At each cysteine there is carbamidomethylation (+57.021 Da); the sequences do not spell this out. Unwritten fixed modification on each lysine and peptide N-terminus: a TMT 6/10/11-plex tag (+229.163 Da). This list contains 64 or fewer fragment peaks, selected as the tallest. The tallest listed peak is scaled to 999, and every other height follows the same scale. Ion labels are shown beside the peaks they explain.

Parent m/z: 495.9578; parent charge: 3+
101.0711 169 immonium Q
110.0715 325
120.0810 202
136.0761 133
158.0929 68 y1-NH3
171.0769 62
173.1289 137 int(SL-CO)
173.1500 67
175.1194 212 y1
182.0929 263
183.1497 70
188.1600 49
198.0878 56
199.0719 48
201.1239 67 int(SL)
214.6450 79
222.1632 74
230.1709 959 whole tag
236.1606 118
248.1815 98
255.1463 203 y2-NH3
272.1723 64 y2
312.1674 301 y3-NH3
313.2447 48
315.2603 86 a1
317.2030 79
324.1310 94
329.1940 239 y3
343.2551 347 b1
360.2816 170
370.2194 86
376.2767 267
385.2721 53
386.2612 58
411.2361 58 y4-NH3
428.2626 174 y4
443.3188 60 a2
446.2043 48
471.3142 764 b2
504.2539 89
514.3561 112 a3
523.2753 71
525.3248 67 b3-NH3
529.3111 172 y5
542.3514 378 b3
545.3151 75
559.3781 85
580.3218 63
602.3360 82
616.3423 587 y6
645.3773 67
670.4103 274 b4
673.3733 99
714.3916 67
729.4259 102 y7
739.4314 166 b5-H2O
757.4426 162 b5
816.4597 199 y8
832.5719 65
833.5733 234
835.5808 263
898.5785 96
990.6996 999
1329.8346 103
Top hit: LQAQSLSTVGPR
Estimated confidence: 99%
PTMs: only the fixed ones | Monoisotopic mass: 1484.8514 Da | Error: +0.1 ppm | Backbone bonds with an ion: 11 of 11 | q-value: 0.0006 | Protein: U4/U6.U5 tri-snRNP-associated protein 1 (SART1, O43290) | Neutral mass: 1484.852 Da | Order not fixed by the main ion series: none

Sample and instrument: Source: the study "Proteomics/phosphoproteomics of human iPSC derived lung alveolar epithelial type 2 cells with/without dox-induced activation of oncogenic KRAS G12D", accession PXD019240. Sample origin: Homo sapiens. Conditions of this sample: strain: iPSC line with NKX2-1 GFP and SFTPC tdTomato reporters; material: iPSC-derived alveolar epithelial type 2 cells; genotype: doxycycline-inducible KRAS G12D in AAVS1; extract: whole proteome; tmt mix: doxycycline vs vehicle. The sample was digested using trypsin. These spectra were measured on Q Exactive HF-X. Multiply charged fragments may be listed at their singly charged m/z, since the data were charge-deconvoluted.